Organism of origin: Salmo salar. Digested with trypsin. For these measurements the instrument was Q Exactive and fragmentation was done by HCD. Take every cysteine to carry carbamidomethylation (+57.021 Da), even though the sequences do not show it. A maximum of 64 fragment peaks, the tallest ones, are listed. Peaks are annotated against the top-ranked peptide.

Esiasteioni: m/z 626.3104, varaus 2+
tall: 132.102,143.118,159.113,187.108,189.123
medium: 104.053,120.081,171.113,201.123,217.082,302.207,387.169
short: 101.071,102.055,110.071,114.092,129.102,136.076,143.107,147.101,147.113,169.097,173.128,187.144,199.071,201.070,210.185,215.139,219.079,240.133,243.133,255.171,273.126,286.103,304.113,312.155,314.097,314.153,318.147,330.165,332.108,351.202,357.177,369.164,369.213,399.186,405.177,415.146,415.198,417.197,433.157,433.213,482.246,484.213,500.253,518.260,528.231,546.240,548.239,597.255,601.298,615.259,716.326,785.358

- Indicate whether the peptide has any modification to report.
  The answer is no.

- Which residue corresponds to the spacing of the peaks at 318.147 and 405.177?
  The gap comes to 87.030. The residue that fits is serine (S), residue mass 87.032.

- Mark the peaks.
  y2 = 189.12; a2 = 159.11; y1 = 132.10; b2 = 187.11; y2-H2O = 171.11; TD internal = 217.08; imm M = 104.05; y3 = 302.21; SL internal = 201.12; b4-H2O = 387.17; b5-H2O = 500.25; LT internal = 215.14; DSE internal = 332.11; LTD internal = 330.17; b3 = 318.15; TDS-H2O internal = 286.10; imm E = 102.06; MS internal = 219.08; DSE-H2O internal = 314.10; TDS internal = 304.11; SL-CO internal = 173.13; b4 = 405.18; TDSE internal = 433.16; LT-CO internal = 187.14; TD-H2O internal = 199.07; b7-H2O = 716.33; EL internal = 243.13; SLTD internal = 417.20; MSLT internal = 433.21; LTD-H2O internal = 312.16; MS-H2O internal = 201.07; y1-H2O = 114.09; b2-H2O = 169.10; b5 = 518.26; b6-H2O = 601.30

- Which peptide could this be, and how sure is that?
    SVMSLTDSELGL (prob. 99%)

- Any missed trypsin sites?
  Zero.